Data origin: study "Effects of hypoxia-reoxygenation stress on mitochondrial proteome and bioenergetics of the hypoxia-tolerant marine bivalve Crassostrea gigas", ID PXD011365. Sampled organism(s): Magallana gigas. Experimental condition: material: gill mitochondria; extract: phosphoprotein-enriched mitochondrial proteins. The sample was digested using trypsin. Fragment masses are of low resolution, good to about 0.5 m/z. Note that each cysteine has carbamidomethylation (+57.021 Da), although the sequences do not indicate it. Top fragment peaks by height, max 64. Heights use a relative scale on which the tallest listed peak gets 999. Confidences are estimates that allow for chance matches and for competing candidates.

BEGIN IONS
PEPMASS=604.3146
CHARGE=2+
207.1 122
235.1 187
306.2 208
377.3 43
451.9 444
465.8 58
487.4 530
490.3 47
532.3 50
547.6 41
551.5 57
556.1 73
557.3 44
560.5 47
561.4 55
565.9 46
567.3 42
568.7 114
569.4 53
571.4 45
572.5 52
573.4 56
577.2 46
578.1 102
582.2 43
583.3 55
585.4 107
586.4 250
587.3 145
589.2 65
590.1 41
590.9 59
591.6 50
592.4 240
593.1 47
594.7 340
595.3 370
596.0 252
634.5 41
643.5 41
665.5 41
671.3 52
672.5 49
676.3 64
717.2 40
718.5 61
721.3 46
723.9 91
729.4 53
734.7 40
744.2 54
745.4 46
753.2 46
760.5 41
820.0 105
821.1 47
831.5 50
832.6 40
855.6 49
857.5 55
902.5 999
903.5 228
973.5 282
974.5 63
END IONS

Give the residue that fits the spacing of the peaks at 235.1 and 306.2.
The observed gap, 71.1, agrees with the residue mass of alanine (A), 71.0.

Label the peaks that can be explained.
ion	m/z
y_8	902.5
y_9++	487.4
y_8++	451.9
p-H2O++	595.3
y_9	973.5
y_8 isotope	903.5
b_3	306.2
b_2	235.1
a_2	207.1
y_10++	568.7
y_6	676.3
y_9 isotope	974.5
b_5	532.3
b_8	831.5
y_4	490.3
y_5-H2O	571.4
y_3	377.3

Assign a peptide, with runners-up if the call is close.
AYAPESVLTEK (prob. 0.99)

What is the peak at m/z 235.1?
m/z 235.1 is labelled b_2, which refers to the first 2 residues (AY), charge 1+.

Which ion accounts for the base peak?
Assignment for m/z 902.5: y_8, i.e. the last 8 residues (PESVLTEK), charge 1+.

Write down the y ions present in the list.
y3, y4, y6, y8, y9 and y10.

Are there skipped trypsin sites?
None present.